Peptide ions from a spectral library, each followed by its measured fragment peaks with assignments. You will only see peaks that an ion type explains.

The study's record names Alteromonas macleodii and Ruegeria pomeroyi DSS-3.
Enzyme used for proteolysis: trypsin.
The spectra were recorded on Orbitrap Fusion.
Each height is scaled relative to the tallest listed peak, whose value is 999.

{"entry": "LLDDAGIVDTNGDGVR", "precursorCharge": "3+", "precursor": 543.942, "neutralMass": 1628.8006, "ions": [[158.092, 179, "y1-NH3"], [171.113, 463, "int GI"], [175.119, 792, "y1"], [187.108, 120, "int VD-CO"], [199.180, 802, "a2"], [215.102, 198, "int VD"], [227.175, 284, "b2"], [242.150, 697, "int AGI"], [244.093, 195, "int DAG"], [302.098, 149, "int DDA"], [331.209, 999, "y3"], [357.177, 178, "int DAGI"], [359.119, 410, "int DDAG"], [446.236, 109, "y4"], [503.258, 568, "y5"], [585.286, 292, "b6"], [600.274, 143, "y6-NH3"], [617.298, 354, "y6"], [701.321, 122, "y7-NH3"], [718.347, 458, "y7"], [815.363, 208, "y8-H2O"], [816.352, 250, "y8-NH3"], [833.372, 573, "y8"], [914.432, 181, "y9-H2O"], [932.442, 221, "y9"]]}
Posterior probability: 99%

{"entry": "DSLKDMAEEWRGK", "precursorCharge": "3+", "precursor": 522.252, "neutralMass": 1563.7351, "ions": [[159.091, 204, "Imm-W"], [175.071, 442, "a2"], [203.066, 256, "b2"], [273.660, 194, "y4^2+"], [329.177, 364, "y5-H2O^2+"], [360.235, 198, "y3"], [393.699, 222, "y6-H2O^2+"], [546.314, 999, "y4"], [559.270, 503, "b5"], [561.255, 244, "y9^2+"], [625.301, 367, "y10^2+"], [675.356, 997, "y5"], [690.311, 416, "b6"], [786.388, 222, "y6-H2O"], [804.398, 744, "y6"], [875.432, 277, "y7"], [1121.501, 308, "y9"]]}
Posterior probability: 99%

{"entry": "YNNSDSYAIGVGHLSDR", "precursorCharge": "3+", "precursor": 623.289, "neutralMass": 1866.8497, "ions": [[175.119, 595, "y1"], [261.086, 204, "b2-NH3"], [278.113, 318, "b2"], [322.139, 100, "int SYA"], [342.674, 94, "y6^2+"], [377.178, 174, "y3"], [420.719, 183, "y8^2+"], [437.166, 77, "int DSYA"], [477.261, 165, "y9^2+"], [512.780, 111, "y10^2+"], [627.320, 143, "y5"], [684.342, 588, "y6"], [783.411, 176, "y7"], [840.431, 999, "y8"], [953.515, 385, "y9"], [1024.552, 304, "y10"], [1187.615, 85, "y11"]]}
Posterior probability: 99%

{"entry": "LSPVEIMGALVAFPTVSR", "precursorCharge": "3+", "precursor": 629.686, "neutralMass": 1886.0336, "ions": [[169.133, 89, "int PV-CO"], [171.113, 60, "int VA"], [173.128, 160, "a2"], [175.118, 97, "y1"], [181.096, 34, "int PT-H2O"], [185.164, 51, "int LV-CO"], [197.128, 77, "int PV"], [199.107, 44, "int PT"], [201.123, 137, "b2"], [213.160, 41, "int LV"], [245.125, 37, "y2-NH3"], [262.150, 34, "y2"], [280.163, 341, "y5^2+"], [298.175, 36, "b3"], [326.170, 195, "int PVE"], [353.697, 69, "y6^2+"], [361.218, 60, "y3"], [413.201, 37, "int SPVE"], [439.254, 135, "int PVEI"], [462.266, 138, "y4"], [526.286, 62, "b5"], [541.311, 56, "y5-H2O"], [542.293, 92, "y5-NH3"], [559.318, 999, "y5"], [570.294, 49, "int PVEIM"], [621.361, 27, "b6-H2O"], [627.316, 47, "int PVEIMG"], [639.372, 38, "b6"], [706.385, 478, "y6"], [777.422, 695, "y7"], [809.425, 25, "b8-H2O"], [827.429, 51, "b8"], [876.491, 257, "y8"], [880.458, 49, "b9-H2O"], [898.468, 184, "b9"], [989.570, 52, "y9"], [1011.552, 86, "b10"], [1117.635, 46, "y11"], [1248.663, 25, "y12"]]}
Posterior probability: 99%

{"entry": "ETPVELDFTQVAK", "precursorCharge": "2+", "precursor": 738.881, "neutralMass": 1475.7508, "ions": [[169.133, 999, "int PV-CO"], [197.128, 543, "int PV"], [200.139, 55, "y2-H2O"], [201.123, 49, "y2-NH3"], [203.102, 135, "a2"], [213.087, 122, "b2-H2O"], [218.150, 175, "y2"], [228.134, 30, "int QV"], [229.117, 66, "int VE"], [230.113, 66, "int TQ"], [231.096, 84, "b2"], [263.102, 35, "int DF"], [298.176, 45, "int TPV"], [310.139, 155, "b3-H2O"], [317.218, 129, "y3"], [326.170, 526, "int PVE"], [329.182, 37, "int TQV"], [340.149, 32, "int ELD-H2O"], [358.161, 30, "int ELD"], [377.181, 38, "int FTQ"], [409.207, 105, "b4-H2O"], [428.252, 47, "y4-NH3"], [439.256, 91, "int PVEL"], [445.276, 84, "y4"], [476.248, 41, "int FTQV"], [538.250, 48, "b5-H2O"], [546.324, 133, "y5"], [554.282, 127, "int PVELD"], [623.837, 279, "y11^2+"], [693.392, 216, "y6"], [701.349, 36, "int PVELDF"], [808.418, 405, "y7"], [921.502, 424, "y8"], [1032.534, 108, "y9-H2O"], [1050.545, 778, "y9"], [1149.614, 243, "y10"], [1246.667, 202, "y11"]]}
Posterior probability: 99%